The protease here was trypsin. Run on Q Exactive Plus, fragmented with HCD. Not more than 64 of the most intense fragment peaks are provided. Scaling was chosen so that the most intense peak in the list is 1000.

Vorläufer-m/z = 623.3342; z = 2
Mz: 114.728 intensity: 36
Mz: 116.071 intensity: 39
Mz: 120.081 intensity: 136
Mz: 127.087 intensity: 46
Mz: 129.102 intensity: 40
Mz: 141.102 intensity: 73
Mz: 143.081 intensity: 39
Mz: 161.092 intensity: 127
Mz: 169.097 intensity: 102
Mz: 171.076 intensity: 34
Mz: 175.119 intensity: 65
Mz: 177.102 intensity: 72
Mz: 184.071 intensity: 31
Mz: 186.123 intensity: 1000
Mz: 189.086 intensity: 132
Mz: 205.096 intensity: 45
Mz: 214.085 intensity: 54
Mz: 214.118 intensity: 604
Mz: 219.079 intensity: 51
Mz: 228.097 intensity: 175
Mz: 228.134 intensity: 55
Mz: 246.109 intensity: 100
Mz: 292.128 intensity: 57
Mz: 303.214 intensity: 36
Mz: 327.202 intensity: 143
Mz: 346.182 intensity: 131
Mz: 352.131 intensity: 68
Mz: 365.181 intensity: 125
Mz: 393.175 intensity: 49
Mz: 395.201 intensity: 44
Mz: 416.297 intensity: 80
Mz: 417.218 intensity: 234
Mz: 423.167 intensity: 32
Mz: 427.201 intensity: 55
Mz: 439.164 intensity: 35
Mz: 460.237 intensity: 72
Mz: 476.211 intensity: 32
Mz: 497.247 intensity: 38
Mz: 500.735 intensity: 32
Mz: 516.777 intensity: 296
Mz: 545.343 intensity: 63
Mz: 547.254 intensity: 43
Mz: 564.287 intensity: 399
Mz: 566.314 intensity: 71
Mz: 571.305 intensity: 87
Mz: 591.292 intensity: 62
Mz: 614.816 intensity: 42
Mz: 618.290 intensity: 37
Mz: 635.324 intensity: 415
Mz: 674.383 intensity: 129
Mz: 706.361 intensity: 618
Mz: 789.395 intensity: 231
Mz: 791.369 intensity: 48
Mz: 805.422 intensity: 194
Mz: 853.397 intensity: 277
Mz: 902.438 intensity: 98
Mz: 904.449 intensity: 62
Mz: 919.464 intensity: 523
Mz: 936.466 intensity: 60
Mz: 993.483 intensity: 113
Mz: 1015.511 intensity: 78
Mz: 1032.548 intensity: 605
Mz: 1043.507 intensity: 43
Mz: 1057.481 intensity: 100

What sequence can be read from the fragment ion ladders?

In neutral form, the 2+ precursor at m/z 623.3342 has a mass of 1244.654 Da.

From a start of water plus a proton (19.018), the y ions read from the C-terminal end:
y2 303.214: +284.196 = a gap consistent with K + R
y3 416.297: +113.083 = L/I
y4 545.343: +129.046 = E
y5 674.383: +129.040 = E
y6 805.422: +131.039 = M
y7 919.464: +114.042 = N
y8 1032.548: +113.084 = L/I
The last y ion falls 213.11 short of MH+, which corresponds to a gap consistent with G + R, or N + V

b series (read from the N-terminus; start 1.007, a proton):
b2 214.118: +213.111 = a gap consistent with G + R, or N + V
b3 327.202: +113.084 = L/I

From these steps alone: [gap 213.111]LNMEEL[gap 284.196]. Mass does not tell L from I, so L stands for either.

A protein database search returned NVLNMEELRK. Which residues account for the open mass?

NV accounts for the 213.111 gap (calc. 213.111).
RK accounts for the 284.196 gap (calc. 284.196).
Whole peptide: calculated 1244.655 Da, measured 1244.654.

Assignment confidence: firm, 99%
Annotated peaks:
186.123  a2
1032.548  y8
214.118  b2
919.464  y7
516.777  y8²⁺
805.422  y6
327.202  b3
674.383  y5
902.438  y7-NH3
416.297  y3
460.237  y7²⁺
566.314  y9²⁺
545.343  y4
228.134  internal LN
614.816  precursor-NH3²⁺
129.102  y1-H2O
303.214  y2
Probably co-isolated: TSGFM[+15.9949]AAFAGNR (2+), giving y1 175.119, b2 189.086, b3 246.109, y3 346.182, b4 393.175, y4 417.218, y5 564.287, y6 635.324, y7 706.361, y8 853.397, y10 1057.481